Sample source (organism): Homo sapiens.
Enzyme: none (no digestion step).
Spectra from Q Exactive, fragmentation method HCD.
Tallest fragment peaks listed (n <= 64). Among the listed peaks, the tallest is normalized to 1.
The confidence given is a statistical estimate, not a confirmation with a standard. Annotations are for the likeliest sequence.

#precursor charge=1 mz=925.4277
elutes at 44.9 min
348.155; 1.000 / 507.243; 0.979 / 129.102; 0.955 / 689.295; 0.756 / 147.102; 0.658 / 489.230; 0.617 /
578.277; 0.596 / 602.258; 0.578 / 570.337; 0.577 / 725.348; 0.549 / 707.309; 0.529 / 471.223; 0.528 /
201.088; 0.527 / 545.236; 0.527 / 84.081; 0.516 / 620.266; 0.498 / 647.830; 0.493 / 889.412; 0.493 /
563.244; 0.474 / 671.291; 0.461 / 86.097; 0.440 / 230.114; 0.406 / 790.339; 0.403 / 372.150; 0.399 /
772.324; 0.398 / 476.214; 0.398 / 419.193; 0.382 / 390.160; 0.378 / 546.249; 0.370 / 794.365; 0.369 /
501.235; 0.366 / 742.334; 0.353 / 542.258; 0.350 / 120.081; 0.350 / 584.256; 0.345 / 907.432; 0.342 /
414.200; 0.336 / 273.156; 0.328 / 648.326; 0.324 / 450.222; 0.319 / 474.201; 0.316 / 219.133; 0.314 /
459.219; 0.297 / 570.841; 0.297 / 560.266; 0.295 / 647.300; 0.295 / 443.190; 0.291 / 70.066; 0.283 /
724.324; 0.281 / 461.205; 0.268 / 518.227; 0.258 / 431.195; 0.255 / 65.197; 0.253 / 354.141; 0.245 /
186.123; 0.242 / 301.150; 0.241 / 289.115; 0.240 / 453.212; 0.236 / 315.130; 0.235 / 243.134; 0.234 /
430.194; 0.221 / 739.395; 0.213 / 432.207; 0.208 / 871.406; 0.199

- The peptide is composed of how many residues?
  Peptide length = 10 residues.

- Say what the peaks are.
  219.133,y2 +TV
450.222,y5 +SGS
507.243,y6 +G
578.277,y7 +A
725.348,y8 +F
201.088,b2 +AE
348.155,b3 +F
419.193,b4 +A
476.214,b5 +G
563.244,b6 +S
620.266,b7 +G
707.309,b8 +S
432.207,y5-H2O
489.230,y6-H2O
560.266,y7-H2O
545.236,b6-H2O
602.258,b7-H2O
689.295,b8-H2O
790.339,b9-H2O
907.432,precursor-H2O
289.115,internal-GSGS
120.081,imm. F

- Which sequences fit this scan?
  AEFAGSGSTV, 99%

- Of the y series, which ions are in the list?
  y2, y5, y6, y7 and y8.

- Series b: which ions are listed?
  b2, b3, b4, b5, b6, b7 and b8.

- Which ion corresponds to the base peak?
  You are looking at b3 at m/z 348.155, which corresponds to the first 3 residues (AEF), charge 1+.

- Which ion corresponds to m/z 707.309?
  Peak at m/z 707.309, assigned b8: the first 8 residues (AEFAGSGS), charge 1+.